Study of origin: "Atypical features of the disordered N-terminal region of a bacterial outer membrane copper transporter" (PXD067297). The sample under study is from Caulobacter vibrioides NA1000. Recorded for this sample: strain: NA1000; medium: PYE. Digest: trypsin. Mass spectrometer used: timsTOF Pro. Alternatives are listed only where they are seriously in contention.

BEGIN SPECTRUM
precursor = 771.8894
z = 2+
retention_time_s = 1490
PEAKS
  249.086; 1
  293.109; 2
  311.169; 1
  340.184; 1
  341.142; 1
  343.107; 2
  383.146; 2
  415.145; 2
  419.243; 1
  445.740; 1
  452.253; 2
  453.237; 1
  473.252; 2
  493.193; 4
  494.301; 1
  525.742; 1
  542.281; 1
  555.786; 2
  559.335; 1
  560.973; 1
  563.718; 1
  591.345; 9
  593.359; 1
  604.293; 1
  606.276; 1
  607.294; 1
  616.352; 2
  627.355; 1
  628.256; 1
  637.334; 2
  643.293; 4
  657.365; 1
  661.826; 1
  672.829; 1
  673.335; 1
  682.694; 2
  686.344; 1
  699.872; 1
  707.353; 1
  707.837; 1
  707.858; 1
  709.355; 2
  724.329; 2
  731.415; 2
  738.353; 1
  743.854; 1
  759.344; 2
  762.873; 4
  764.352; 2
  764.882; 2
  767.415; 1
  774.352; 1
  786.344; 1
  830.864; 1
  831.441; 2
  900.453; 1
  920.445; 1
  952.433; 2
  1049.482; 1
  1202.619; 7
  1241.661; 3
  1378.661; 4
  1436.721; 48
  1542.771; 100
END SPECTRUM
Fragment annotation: 494.301 is y4, 591.345 is y5, 900.453 is y8, 707.837 is y12^2+, 952.433 is b8, 1049.482 is b9, 767.415 is y7-H2O, 1378.661 is b12-H2O, 762.873 is p-H2O^2+, 1542.771 is p
Putative peptide: KAWEQDGHPFSIK
Estimated confidence: 0.90
Competing matches: n/a
PTMs: none
Chemical formula: C71H103N19O20
Theoretical neutral mass: 1541.7627 Da
Precursor mass error: +1.0 ppm
Share of listed intensity explained: 47%
Bond coverage: 4 of 12
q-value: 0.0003
Protein: STAS domain protein (CCNA_00440, A0A0H3C3R0)
Protein's organism: Caulobacter vibrioides
Measured neutral mass: 1541.764 Da
Order taken from the database: A2-Q5, D6-H8, F10-K13